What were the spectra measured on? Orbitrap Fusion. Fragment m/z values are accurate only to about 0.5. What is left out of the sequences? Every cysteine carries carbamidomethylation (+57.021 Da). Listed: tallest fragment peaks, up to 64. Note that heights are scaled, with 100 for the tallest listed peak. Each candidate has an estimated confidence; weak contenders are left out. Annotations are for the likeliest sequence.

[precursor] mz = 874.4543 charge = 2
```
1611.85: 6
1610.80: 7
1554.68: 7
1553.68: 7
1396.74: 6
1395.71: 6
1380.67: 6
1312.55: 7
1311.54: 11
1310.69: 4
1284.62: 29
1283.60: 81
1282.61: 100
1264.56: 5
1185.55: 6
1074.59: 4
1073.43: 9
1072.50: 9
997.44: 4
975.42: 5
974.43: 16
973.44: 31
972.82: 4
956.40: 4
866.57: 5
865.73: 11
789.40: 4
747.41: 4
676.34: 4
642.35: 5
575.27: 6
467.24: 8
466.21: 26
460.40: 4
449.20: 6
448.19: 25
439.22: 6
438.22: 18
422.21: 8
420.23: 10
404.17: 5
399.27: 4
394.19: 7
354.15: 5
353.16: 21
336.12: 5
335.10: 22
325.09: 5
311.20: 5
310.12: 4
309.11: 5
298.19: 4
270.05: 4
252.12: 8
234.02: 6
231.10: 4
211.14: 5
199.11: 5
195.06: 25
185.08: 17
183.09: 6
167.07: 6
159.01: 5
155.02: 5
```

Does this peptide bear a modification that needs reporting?
Yes. Present: a heavy SILAC label on R16.

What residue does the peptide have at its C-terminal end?
Arginine, symbol R.

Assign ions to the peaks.
  1282.61 y11+
  1283.60 y11+ isotope
  973.44 y8+
  466.21 b5+
  195.06 b2+
  448.19 b5-H2O+
  335.10 b4-H2O+
  353.16 b4+
  438.22 a5+
  185.08 y1+
  974.43 y8+ isotope
  865.73 p-H2O++
  1072.50 y9+
  467.24 b5+ isotope
  252.12 b3+
  1553.68 y14+
  1610.80 y15+
  1554.68 y14+ isotope
  1395.71 y12+
  1611.85 y15+ isotope
  234.02 b3-H2O+
  1185.55 y10+
  1396.74 y12+ isotope
  575.27 y4+
  354.15 b4+ isotope
  1264.56 y11-H2O+
  325.09 a4+
  676.34 b7+
  956.40 y8-NH3+
  747.41 a8+

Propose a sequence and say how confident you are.
HGGTIPIVPTAEFQDR[Label:13C(6)15N(4)]
Match probability: 99%